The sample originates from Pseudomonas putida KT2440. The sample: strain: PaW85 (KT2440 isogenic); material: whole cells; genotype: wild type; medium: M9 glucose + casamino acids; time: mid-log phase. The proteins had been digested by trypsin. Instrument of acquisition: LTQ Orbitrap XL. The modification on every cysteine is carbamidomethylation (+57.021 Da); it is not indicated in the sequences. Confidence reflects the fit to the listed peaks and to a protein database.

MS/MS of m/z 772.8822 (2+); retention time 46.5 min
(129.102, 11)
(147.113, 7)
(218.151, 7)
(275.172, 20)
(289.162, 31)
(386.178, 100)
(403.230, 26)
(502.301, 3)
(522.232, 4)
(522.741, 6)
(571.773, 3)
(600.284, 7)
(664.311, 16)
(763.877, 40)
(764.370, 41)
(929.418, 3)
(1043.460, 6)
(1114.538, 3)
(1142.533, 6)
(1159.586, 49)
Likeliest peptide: GGRDHSTFANVGAGAK - 99%
Modifications: none
Elemental formula: C64H101N23O22
Precursor error: +0.4 ppm
Share of listed intensity explained: 90%
Bonds covered: 8 of 15
Taxon: Pseudomonas putida
Observed mass: 1543.750 Da
Order not shown by the fragments: G1-D4, H5-A9
Peak assignments: y1-H2O 129.102, y1 147.113, y2 218.151, y3 275.172, b4 386.178, y5 403.230, y6 502.301, b10++ 522.232, b11++ 571.773, b12++ 600.284, b14++ 664.311, prec-H2O++ 763.877, prec-NH3++ 764.370, b9 929.418, b10 1043.460, a11 1114.538, b11 1142.533, y12 1159.586